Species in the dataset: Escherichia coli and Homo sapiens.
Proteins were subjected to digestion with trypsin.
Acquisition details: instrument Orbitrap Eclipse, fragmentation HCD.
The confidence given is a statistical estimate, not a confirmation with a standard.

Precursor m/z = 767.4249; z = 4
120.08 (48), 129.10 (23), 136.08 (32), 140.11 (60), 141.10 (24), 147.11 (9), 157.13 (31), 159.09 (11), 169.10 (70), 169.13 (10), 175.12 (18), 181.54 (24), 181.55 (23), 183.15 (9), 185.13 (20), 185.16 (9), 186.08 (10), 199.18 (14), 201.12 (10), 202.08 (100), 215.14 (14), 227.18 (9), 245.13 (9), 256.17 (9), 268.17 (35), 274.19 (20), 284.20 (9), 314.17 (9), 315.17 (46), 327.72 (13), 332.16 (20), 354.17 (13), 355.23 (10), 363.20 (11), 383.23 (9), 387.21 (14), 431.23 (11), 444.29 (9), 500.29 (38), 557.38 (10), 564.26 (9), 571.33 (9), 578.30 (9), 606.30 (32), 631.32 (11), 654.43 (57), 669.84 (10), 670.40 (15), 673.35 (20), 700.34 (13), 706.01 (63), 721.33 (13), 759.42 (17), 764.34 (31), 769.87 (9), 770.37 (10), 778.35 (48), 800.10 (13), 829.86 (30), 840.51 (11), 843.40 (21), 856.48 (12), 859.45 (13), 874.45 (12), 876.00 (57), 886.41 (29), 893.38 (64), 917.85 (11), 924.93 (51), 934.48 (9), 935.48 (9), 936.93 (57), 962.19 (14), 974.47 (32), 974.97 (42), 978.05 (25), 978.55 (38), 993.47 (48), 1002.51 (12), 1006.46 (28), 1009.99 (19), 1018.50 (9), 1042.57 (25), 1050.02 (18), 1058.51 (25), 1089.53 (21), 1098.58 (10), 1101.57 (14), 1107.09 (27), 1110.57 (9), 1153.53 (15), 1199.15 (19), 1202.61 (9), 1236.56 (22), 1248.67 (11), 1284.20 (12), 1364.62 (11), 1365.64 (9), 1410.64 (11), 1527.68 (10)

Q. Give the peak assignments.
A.
175.12 y1
444.29 y4
557.38 y5
654.43 y6
327.72 y6++
840.51 y7
876.00 y14++
978.05 y16++
1042.57 y17++
1107.09 y18++
1199.15 y19++
1248.67 y20++
1284.20 y21++
856.48 y21+++
917.85 y22+++
185.13 b2
500.29 b4
571.33 b5
670.40 b6
1098.58 y18-NH3++
157.13 a2
355.23 internal K(+56.03)AV
387.21 internal MK(+56.03)A
120.08 immonium F
136.08 immonium Y
159.09 immonium W
978.55 y16++ isotope

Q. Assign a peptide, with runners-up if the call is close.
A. ALMK(+56.03)AVK(+56.03)EEGFPIRPHYFWPLLVGR (85%)

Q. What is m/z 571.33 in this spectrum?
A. m/z 571.33, ion b5, the first 5 residues (ALMKA), charge 1+.

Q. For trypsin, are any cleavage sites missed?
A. No.

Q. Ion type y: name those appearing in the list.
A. y1, y4, y5, y6, y7, y14, y16, y17, y18, y19, y20, y21 and y22.

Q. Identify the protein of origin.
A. Leucine-rich PPR motif-containing protein, mitochondrial (LRPPRC, P42704, Homo sapiens), residues 425 to 449.